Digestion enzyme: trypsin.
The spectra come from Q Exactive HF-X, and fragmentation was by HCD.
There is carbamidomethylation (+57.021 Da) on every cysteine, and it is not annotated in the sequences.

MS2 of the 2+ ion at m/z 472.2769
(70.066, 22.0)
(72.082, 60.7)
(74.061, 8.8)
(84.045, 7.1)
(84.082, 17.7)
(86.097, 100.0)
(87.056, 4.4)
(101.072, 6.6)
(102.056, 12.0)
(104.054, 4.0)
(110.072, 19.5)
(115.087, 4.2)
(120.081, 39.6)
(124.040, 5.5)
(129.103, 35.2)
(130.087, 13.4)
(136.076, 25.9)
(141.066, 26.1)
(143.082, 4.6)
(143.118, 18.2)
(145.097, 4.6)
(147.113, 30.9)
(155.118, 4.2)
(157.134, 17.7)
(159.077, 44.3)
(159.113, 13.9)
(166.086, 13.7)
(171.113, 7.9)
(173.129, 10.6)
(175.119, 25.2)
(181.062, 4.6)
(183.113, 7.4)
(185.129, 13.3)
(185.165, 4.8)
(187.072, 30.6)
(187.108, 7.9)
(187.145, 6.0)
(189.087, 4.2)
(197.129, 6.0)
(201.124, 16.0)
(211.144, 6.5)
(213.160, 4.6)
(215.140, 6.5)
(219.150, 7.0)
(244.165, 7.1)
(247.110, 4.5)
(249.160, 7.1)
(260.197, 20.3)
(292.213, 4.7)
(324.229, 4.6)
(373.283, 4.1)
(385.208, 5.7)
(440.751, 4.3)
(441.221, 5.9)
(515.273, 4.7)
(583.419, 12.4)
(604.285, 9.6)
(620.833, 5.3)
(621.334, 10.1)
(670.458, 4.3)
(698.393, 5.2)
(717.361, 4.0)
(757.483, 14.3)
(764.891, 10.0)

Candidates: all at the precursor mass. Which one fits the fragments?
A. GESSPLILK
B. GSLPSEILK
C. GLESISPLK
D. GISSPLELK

Option: A; peptide: GESSPLILK. Number of matched b and y ions: 8 for A, 3 for B, 3 for C and 3 for D.

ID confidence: high
Marked peaks: {"70.066": "immonium P", "84.045": "immonium E-18", "84.082": "immonium K-17", "86.097": "immonium L/I", "102.056": "immonium E", "129.103": "y1-18", "130.087": "y1-17", "147.113": "y1", "159.077": "a2", "187.072": "b2", "260.197": "y2", "292.213": "y5^2", "324.229": "internal-PLI", "373.283": "y3", "385.208": "internal-SSPL", "583.419": "y5", "670.458": "y6", "757.483": "y7"}